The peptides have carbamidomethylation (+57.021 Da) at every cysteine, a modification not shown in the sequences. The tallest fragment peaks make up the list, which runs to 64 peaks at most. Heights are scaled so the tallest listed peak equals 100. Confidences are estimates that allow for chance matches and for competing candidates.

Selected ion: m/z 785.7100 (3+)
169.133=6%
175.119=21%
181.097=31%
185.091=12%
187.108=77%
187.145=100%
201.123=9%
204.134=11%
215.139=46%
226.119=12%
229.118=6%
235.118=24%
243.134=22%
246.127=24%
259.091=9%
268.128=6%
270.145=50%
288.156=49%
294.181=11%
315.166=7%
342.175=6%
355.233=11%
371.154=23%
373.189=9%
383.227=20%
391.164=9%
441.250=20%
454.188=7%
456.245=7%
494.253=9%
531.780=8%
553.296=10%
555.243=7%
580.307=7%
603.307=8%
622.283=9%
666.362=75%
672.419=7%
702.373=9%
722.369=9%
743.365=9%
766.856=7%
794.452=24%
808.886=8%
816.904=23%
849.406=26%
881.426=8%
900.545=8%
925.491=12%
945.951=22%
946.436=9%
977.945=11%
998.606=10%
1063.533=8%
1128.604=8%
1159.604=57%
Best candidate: SVTLEEFENM[Oxidation]PHMKPQFFK, probability 99%
Formula: C107H159N25O31S2
Monoisotopic mass: 2354.1075 Da
Explained intensity: 66%
Cleavages seen: 10 of 18
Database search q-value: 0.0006
From protein: Transglutaminase-like domain-containing protein (DPMN_165243, A0A9D4EVQ6)
Protein positions: 827-845
Measured neutral mass: 2354.108 Da
Fragment annotation: 187.108 = b(2), 187.145 = internal-TL-CO, 201.123 = internal-VT, 215.139 = internal-TL, 226.119 = internal-PQ, 235.118 = internal-PH, 243.134 = internal-LE, 259.091 = internal-EE, 270.145 = b(3)-H2O, 288.156 = b(3), 294.181 = y(2), 373.189 = internal-PQF, 383.227 = b(4)-H2O, 391.164 = internal-FEN, 441.250 = y(3), 494.253 = internal-PHMK, 531.780 = y(8)++, 580.307 = y(9)++, 666.362 = y(5), 766.856 = y(12)-NH3++, 794.452 = y(6), 925.491 = y(7), 945.951 = y(15)-CH4SO++, 977.945 = y(15)++, 1159.604 = y(9)

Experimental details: The sample analysed here came from Dreissena polymorpha. Digestion protease: trypsin. MS instrument: Q Exactive HF.